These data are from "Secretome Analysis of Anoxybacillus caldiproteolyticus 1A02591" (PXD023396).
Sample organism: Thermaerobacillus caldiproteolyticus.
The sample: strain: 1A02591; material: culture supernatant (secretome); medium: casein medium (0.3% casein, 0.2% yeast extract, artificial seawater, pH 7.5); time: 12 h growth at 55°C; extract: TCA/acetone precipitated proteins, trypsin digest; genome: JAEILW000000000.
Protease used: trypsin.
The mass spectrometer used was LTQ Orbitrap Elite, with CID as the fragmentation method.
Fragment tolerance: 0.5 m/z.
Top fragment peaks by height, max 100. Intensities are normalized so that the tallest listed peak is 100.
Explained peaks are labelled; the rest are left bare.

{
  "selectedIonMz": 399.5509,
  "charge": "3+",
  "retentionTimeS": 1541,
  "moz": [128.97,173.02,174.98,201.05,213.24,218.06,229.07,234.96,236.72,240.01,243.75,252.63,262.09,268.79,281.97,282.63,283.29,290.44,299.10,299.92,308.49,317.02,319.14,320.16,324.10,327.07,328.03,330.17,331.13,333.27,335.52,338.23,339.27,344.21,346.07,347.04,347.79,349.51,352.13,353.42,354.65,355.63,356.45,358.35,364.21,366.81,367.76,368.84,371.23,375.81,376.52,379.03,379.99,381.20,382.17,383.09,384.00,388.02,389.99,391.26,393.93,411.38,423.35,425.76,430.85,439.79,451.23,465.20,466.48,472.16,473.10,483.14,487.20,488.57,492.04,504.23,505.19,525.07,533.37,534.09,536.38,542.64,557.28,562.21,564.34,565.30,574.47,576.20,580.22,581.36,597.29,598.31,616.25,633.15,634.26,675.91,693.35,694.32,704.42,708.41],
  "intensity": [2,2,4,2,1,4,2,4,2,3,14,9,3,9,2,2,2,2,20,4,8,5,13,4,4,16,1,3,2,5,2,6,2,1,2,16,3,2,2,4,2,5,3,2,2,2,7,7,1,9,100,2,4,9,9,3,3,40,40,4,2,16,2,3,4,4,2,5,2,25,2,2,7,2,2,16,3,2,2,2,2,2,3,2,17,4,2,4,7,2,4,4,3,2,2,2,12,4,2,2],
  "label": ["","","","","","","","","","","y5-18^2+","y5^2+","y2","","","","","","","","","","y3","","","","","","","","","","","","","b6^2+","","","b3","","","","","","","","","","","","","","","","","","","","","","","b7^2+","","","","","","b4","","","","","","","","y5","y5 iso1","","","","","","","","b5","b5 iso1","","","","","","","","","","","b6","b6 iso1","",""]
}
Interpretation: LTHLVEQGGSR [99%]
Error: -0.1 ppm; Intensity explained: 21%; Protein match: Ribonucleoside-diphosphate reductase (HNR31_000198, A0A7W0BYH5); Residues: 252-262; Organism: Thermaerobacillus caldiproteolyticus